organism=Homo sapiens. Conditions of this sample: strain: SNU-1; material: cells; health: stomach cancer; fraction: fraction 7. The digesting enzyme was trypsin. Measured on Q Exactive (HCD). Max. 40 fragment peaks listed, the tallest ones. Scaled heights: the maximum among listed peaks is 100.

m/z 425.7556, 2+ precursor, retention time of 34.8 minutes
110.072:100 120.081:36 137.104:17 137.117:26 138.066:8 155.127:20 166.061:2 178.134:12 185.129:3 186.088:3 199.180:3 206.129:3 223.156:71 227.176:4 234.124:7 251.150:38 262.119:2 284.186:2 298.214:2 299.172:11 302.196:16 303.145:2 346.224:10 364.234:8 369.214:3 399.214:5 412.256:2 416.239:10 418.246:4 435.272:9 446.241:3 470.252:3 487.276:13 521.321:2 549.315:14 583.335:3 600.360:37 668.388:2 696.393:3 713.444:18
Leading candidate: HILANFK(+8.01)
Posterior probability: 99%
Calculated monoisotopic mass: 849.4952 Da
Matched intensity: 89%
Bond coverage: 6 of 6
Order taken from the database: none
Annotation:
110.07	immonium H
223.16	a2
251.15	b2
600.36	y5
120.08	immonium F
137.12	y1-18
155.13	y1
713.44	y6
302.20	y2
549.32	b5
487.28	y4
299.17	internal-LAN
416.24	y3
346.22	b3-18
435.27	b4
364.23	b3
234.12	internal-NF-28
399.21	y3-17
227.18	internal-IL
470.25	y4-17
446.24	internal-LANF
186.09	internal-AN
583.34	y5-17
185.13	internal-LA
199.18	internal-IL-28
284.19	y2-18
412.26	internal-ILAN
521.32	a5
262.12	internal-NF
298.21	internal-ILA